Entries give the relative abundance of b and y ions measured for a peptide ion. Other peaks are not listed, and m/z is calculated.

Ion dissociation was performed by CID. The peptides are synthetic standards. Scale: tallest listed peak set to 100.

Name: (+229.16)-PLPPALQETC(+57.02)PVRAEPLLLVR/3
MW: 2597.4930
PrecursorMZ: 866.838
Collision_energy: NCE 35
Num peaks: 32
440.307 23 b2
537.360 2 b3
613.440 1 y5
631.901 2 y11++
705.450 5 b5
710.492 20 y6
711.916 8 y12++
762.440 29 y13++
818.534 8 b6
826.961 6 y14++
839.535 13 y7
844.971 100 b13++
880.490 3 b14++
890.991 2 y15++
910.572 8 y8
945.011 33 b15++
946.592 8 b7
947.533 3 y16++
983.051 5 y17++
993.538 1 b16++
1031.578 12 y18++
1050.080 11 b17++
1075.635 7 b8
1080.104 63 y19++
1106.622 10 b18++
1136.646 7 y20++
1163.164 18 b19++
1176.683 6 b9
1212.698 26 b20++
1262.794 1 y11
1336.713 2 b10
1986.068 2 b16

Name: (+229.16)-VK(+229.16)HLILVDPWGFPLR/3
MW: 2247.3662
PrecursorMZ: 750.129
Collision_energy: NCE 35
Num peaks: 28
329.239 1 b1
343.752 2 b2++
385.256 1 y3
412.281 12 b3++
436.742 1 y7++
468.823 23 b4++
525.365 30 b5++
532.324 1 y4
581.907 35 b6++
589.346 3 y5
631.442 18 b7++
686.497 2 b2
688.955 100 b8++
737.482 1 b9++
775.425 1 y6
823.555 1 b3
859.032 2 b11++
872.478 68 y7
932.566 4 b12++
936.639 1 b4
960.575 3 y14++
987.505 9 y8
1037.635 2 b14++
1086.573 5 y9
1199.657 6 y10
1312.741 5 y11
1376.903 1 b8
1425.825 1 y12

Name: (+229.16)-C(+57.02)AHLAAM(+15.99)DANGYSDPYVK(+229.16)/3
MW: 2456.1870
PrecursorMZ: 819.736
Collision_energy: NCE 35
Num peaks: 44
356.194 3 b4++
368.234 3 y4++
376.276 20 y1
391.713 4 b5++
427.231 3 b6++
461.238 1 b2
469.263 3 y6++
475.344 9 y2
500.749 6 b7++
558.262 19 b8++
579.306 3 y8++
593.781 19 b9++
598.297 7 b3
636.327 4 y9++
638.407 6 y3
650.802 21 b10++
671.846 3 y10++
679.313 29 b11++
711.381 10 b4
729.359 4 y11++
735.460 89 y4
760.845 44 b12++
782.418 14 b5
802.877 14 y12++
804.361 17 b13++
838.395 3 y13++
850.487 17 y5
853.455 33 b6
861.874 100 b14++
873.914 1 y14++
910.401 3 b15++
930.456 3 y15++
937.519 37 y6
991.932 4 b16++
1000.491 4 b7
1034.504 1 y17++
1041.467 20 b17++
1100.583 7 y7
1115.518 4 b8
1157.604 11 y8
1186.555 4 b9
1271.647 6 y9
1342.684 3 y10
1722.741 1 b14

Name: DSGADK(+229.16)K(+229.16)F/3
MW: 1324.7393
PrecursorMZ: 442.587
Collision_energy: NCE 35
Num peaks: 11
166.086 25 y1
203.066 15 b2
260.088 8 b3
331.125 22 b4
402.208 85 b6++
498.318 70 y4++
523.344 60 y2
533.837 19 y5++
562.347 77 y6++
580.837 100 b7++
605.863 1 y7++

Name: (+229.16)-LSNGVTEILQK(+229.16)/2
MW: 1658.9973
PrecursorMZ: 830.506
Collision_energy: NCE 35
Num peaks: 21
343.254 43 b1
376.276 67 y1
430.286 24 b2
504.334 67 y2
544.329 35 b3
601.351 45 b4
617.418 92 y3
659.382 1 y10++
700.419 75 b5
730.502 68 y4
801.467 30 b6
859.545 31 y5
930.509 91 b7
960.593 100 y6
1043.593 75 b8
1059.661 17 y7
1116.683 45 y8
1156.677 63 b9
1230.725 31 y9
1284.736 48 b10
1317.758 87 y10

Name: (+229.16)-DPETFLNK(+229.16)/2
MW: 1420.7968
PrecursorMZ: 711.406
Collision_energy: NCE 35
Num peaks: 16
345.197 73 b1
376.276 14 y1
442.250 5 b2
490.319 18 y2
490.784 6 y6++
539.311 4 y7++
571.292 17 b3
603.403 17 y3
672.340 8 b4
750.471 12 y4
819.409 9 b5
851.519 20 y5
932.493 9 b6
980.561 3 y6
1046.536 8 b7
1077.614 100 y7

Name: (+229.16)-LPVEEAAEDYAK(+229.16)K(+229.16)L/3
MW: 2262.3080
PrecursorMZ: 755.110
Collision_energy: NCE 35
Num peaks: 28
343.254 18 b1
423.812 2 y3++
459.331 2 y4++
489.360 6 y2
539.375 3 b3
540.863 50 y5++
598.376 16 y6++
662.897 7 y7++
668.418 7 b4
698.416 10 y8++
733.935 33 y9++
797.461 10 b5
798.456 15 y10++
846.618 9 y3
862.977 8 y11++
868.498 5 b6
887.985 7 b12++
912.511 3 y12++
917.655 7 y4
939.535 4 b7
961.038 100 y13++
1068.578 6 b8
1080.718 5 y5
1183.604 14 b9
1195.745 5 y6
1324.788 2 y7
1346.668 1 b10
1395.825 2 y8

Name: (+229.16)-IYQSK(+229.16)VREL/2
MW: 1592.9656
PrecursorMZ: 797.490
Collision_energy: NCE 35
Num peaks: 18
343.254 25 b1
417.246 7 y3
480.806 2 y6++
506.318 14 b2
516.314 7 y4
539.837 6 b5++
589.371 14 b6++
626.367 15 y8++
634.376 16 b3
667.421 54 b7++
721.408 9 b4
731.943 100 b8++
873.572 8 y5
960.604 20 y6
1078.666 8 b5
1088.662 18 y7
1177.734 8 b6
1251.726 64 y8

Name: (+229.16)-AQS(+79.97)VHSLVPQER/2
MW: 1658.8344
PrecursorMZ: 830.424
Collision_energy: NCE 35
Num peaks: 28
301.207 6 b1
304.162 2 y2
371.216 1 y6++
414.732 2 y7++
429.266 9 b2
432.220 3 y3
460.215 2 b6++
483.262 2 y8++
516.758 4 b7++
529.273 100 y4
566.292 1 b8++
596.264 2 b3
614.818 3 b9++
616.295 2 y10++
628.341 21 y5
678.847 4 b10++
680.324 2 y11++
695.333 14 b4
741.425 10 y6
743.369 10 b11++
919.424 2 b6
965.516 22 y8
1032.508 5 b7
1064.585 18 y9
1131.576 51 b8
1231.583 4 y10
1359.642 1 y11
1485.730 10 b11

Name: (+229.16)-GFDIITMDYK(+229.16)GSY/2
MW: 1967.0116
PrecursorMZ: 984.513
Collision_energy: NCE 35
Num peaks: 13
549.287 73 b3
662.371 20 b4
683.393 100 y4
775.455 20 b5
821.949 27 b10++
846.456 53 y5
850.460 7 b11++
961.483 7 y6
1092.523 7 y7
1122.570 40 b8
1193.571 20 y8
1306.655 13 y9
1419.739 20 y10

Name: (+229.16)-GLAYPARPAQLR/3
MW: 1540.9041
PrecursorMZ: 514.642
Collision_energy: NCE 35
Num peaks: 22
175.119 13 y1
287.192 4 b1
288.203 3 y2
292.679 5 y5++
370.730 2 y6++
400.276 11 b2
406.248 2 y7++
416.262 4 y3
454.775 9 y8++
471.313 58 b3
479.787 38 b7++
487.299 6 y4
528.314 3 b8++
536.307 4 y9++
563.832 10 b9++
571.825 15 y10++
584.352 100 y5
627.861 93 b10++
634.376 80 b4
684.404 62 b11++
731.429 1 b5
802.466 9 b6